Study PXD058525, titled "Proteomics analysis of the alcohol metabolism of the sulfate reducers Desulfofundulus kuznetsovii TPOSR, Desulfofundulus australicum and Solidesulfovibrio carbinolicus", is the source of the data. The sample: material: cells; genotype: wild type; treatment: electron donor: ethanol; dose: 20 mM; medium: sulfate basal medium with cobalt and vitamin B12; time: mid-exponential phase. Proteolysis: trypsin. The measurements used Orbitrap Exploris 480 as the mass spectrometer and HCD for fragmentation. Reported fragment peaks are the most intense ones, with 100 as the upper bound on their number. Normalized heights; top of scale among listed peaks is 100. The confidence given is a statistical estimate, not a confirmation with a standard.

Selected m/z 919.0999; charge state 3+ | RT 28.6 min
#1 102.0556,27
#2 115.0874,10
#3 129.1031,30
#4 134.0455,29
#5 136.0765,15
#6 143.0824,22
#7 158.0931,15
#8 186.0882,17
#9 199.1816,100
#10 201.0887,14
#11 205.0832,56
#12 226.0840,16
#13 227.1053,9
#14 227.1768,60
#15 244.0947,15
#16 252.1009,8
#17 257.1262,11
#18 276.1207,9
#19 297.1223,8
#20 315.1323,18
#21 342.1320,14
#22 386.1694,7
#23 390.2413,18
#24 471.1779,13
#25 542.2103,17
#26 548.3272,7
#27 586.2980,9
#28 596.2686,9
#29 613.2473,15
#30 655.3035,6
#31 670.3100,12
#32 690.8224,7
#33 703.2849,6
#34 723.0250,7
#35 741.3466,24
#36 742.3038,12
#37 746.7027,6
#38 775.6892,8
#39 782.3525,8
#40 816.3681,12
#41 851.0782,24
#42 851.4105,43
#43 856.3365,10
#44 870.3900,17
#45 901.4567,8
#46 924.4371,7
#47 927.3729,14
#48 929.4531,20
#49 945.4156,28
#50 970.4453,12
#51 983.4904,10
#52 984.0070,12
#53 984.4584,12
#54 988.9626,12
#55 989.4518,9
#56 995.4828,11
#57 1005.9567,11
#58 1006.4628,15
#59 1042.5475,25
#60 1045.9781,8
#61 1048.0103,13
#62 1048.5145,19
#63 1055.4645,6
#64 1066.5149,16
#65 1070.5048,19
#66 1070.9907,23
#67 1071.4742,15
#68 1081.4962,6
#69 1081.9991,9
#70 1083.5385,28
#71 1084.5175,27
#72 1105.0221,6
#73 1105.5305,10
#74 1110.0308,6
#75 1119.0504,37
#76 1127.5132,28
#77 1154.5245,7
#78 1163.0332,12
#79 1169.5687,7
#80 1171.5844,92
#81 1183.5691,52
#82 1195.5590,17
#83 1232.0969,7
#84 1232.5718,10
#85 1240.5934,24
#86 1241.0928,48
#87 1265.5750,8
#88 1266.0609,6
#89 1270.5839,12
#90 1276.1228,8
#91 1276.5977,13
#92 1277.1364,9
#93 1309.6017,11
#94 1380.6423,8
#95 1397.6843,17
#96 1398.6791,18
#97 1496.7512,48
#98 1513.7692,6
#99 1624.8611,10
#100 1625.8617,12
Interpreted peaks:
ion	m/z
y1 +D	134.0455
y2 +A	205.0832
y3 +A	276.1207
b2 +LI	227.1768
b3 +Y	390.2413
b7	929.4531
b8 +I	1042.5475
b9 +E	1171.5844
b9^2	586.2980
b11 +PE	1397.6843
b12 +V	1496.7512
b13 +K	1624.8611
b16^2 +PED	983.4904
b17^2 +E	1048.0103
b18^2 +A	1083.5385
b19^2 +A	1119.0504
b20^2 +E	1183.5691
b21^2 +N	1240.5934
b22^2 +A	1276.1228
y20-H2O^2	1081.4962
a2	199.1816
a7	901.4567
int. NAA	257.1262
int. AEN-H2O	297.1223
int. AEN	315.1323
int. PED	342.1320
int. AAEN	386.1694
int. PEDE	471.1779
int. PEDEA	542.2103
int. PEDEAA	613.2473
Imm-E	102.0556
Imm-Y	136.0765
b17^2 isotope	1048.5145
y20-H2O^2 isotope	1081.9991
b21^2 isotope	1241.0928
b11 isotope	1398.6791
b13 isotope	1625.8617
Peptide: LIYWSEHIEPEVKPEDEAAENAAD (confident)
Modified residues: none; Calculated mass: 2754.2661 Da; Mass error: +4.3 ppm; Matched intensity: 53%; Source protein: Uncharacterized protein (C3Y92_08095, A0A4V0YQR2); Position in protein: 230-253; Precursor neutral mass: 2754.278 Da; Order not shown by the fragments: W4-H7, P10-E11, P14-D16